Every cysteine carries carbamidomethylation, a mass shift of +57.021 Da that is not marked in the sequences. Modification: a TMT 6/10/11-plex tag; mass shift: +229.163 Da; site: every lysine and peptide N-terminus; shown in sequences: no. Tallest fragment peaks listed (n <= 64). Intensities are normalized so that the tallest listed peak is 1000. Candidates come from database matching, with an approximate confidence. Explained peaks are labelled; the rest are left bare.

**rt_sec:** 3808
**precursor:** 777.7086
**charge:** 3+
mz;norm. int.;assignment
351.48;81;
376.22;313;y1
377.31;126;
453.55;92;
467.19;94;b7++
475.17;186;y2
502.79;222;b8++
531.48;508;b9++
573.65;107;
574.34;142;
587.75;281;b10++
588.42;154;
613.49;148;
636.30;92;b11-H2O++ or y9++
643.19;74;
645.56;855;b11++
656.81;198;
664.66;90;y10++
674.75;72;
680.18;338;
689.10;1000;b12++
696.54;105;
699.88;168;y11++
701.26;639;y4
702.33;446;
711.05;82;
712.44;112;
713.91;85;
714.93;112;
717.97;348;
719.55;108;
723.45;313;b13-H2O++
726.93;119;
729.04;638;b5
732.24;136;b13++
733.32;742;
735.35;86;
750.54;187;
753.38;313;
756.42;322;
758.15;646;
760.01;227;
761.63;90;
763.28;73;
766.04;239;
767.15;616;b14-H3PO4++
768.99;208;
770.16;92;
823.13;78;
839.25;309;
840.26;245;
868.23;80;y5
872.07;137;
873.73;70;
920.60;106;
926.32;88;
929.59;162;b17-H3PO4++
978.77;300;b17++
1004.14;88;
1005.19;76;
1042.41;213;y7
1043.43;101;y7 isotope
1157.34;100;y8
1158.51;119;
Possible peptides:
1) M[Oxidation]HGGTGFAGIDSSS[Phospho]PEVK (probable)
Calculated monoisotopic mass: 2330.1020 Da; Mass error: +0.9 ppm; Backbone bonds with an ion: 11 of 17; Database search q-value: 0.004; Neutral mass: 2330.104 Da; Specificity: one end was not made by the enzyme

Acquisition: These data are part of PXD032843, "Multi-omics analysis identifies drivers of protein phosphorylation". Species: Mus musculus. Conditions of this sample: strain: Collaborative Cross strains (mixed in multiplex); material: liver; treatment: fasted 6 hours; extract: Fe-NTA phosphopeptide enrichment; multiplexed samples: male and female mice of 58 Collaborative Cross strains plus pooled reference. Digestion was done with trypsin. Fragmented by CID. Fragment m/z values are accurate only to about 0.5.